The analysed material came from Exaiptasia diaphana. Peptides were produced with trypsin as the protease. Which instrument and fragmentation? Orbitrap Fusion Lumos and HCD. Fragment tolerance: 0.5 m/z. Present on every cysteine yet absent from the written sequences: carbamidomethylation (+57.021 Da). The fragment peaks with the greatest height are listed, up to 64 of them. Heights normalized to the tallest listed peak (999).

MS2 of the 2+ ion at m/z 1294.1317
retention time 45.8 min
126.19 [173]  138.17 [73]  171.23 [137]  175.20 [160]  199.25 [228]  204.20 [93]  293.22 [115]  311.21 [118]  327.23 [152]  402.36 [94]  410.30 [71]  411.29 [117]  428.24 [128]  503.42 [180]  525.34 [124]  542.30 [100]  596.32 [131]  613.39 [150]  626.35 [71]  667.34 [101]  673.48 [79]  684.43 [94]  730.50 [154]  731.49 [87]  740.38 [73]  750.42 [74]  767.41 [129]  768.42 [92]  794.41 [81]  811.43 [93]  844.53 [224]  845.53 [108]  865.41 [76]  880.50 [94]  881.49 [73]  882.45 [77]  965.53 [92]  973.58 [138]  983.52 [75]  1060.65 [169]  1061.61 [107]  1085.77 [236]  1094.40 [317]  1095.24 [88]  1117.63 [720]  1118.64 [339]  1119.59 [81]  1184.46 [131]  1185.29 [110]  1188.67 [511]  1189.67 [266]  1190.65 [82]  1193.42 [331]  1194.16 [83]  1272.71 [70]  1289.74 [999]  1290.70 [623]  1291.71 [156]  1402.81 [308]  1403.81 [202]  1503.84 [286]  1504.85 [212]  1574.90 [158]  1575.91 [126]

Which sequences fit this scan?
1. TTPTPDNTNAATITAGSENGGITNLR, 99%

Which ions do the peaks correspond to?
175.20 -> y1 or a2, 402.36 -> y3, 503.42 -> y4, 596.32 -> b6-NH3, 613.39 -> b6, 673.48 -> y6, 730.50 -> y7, 731.49 -> y7 M+1, 811.43 -> b8-NH3, 844.53 -> y8, 845.53 -> y8 M+1, 880.50 -> y18²⁺, 973.58 -> y9, 1060.65 -> y10, 1061.61 -> y10 M+1, 1094.40 -> y22²⁺, 1117.63 -> y11, 1118.64 -> y11 M+1, 1188.67 -> y12, 1189.67 -> y12 M+1, 1193.42 -> y24²⁺, 1272.71 -> y13-NH3, 1289.74 -> y13, 1290.70 -> y13 M+1, 1402.81 -> y14, 1403.81 -> y14 M+1, 1503.84 -> y15, 1504.85 -> y15 M+1, 1574.90 -> y16, 1575.91 -> y16 M+1